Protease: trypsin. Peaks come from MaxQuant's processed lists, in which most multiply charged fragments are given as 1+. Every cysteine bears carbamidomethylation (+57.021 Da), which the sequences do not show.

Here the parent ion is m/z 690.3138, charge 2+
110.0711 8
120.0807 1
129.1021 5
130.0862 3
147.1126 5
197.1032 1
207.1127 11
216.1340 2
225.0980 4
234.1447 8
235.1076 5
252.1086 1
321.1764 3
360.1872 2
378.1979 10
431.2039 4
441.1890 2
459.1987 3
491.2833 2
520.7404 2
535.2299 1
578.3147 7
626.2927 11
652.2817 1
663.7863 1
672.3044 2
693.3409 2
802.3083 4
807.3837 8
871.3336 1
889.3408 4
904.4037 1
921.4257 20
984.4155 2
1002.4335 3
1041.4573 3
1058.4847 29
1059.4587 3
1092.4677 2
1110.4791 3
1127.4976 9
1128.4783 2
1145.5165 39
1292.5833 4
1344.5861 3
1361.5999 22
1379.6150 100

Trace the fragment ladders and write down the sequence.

From precursor m/z 690.3138 and charge 2+, the neutral mass comes to 1378.613 Da.

Start at 19.018 (water plus a proton) and follow the y series from the C-terminus:
y1 147.1126: +128.0948 = K
y2 234.1447: +87.0321 = S
y3 321.1764: +87.0317 = S
y4 378.1979: +57.0215 = G
y5 491.2833: +113.0854 = L/I
y6 578.3147: +87.0314 = S
y7 693.3409: +115.0262 = D
y8 807.3837: +114.0428 = N
y9 921.4257: +114.0420 = N
y10 1058.4847: +137.0590 = H
y11 1145.5165: +87.0318 = S
y12 1292.5833: +147.0668 = F
Remainder from the last y ion to MH+: 87.04 = S

b fragments, read from the N-terminus, starting with one proton (1.007):
b2 235.1076: +234.1003 = a gap that may be A + Y, or F + S, or H + P (this step gives no order)
b4 459.1987: +224.0911 = a gap that may be H + S (this step gives no order)
b(n) 802.3083: +343.1096 = a gap of unknown composition
b(n) 889.3408: +87.0325 = S
b(n) 1002.4335: +113.0927 = L/I

SFSHNNDSLGSSK is the matched peptide, and its calculated mass is 1378.611 Da. Telling L from I takes more than these masses.

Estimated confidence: 99%
Annotated peaks: 110.0711 H immonium | 120.0807 F immonium | 129.1021 y1-H2O+ | 130.0862 y1-NH3+ | 147.1126 y1+ | 197.1032 internal SH-CO | 207.1127 a2+ | 216.1340 y2-H2O+ | 225.0980 internal SH | 234.1447 y2+ | 235.1076 b2+ | 252.1086 internal HN | 321.1764 y3+ | 360.1872 y4-H2O+ | 378.1979 y4+ | 431.2039 a4+ | 441.1890 b4-H2O+ | 459.1987 b4+ | 491.2833 y5+ | 520.7404 y10-H2O++ | 578.3147 y6+ | 693.3409 y7+ | 802.3083 b7+ | 807.3837 y8+ | 871.3336 b8-H2O+ | 889.3408 b8+ | 904.4037 y9-NH3+ | 921.4257 y9+ | 984.4155 b9-H2O+ | 1002.4335 b9+ | 1058.4847 y10+ | 1127.4976 y11-H2O+ | 1128.4783 b11-H2O+ | 1145.5165 y11+ | 1292.5833 y12+ | 1379.6150 prec+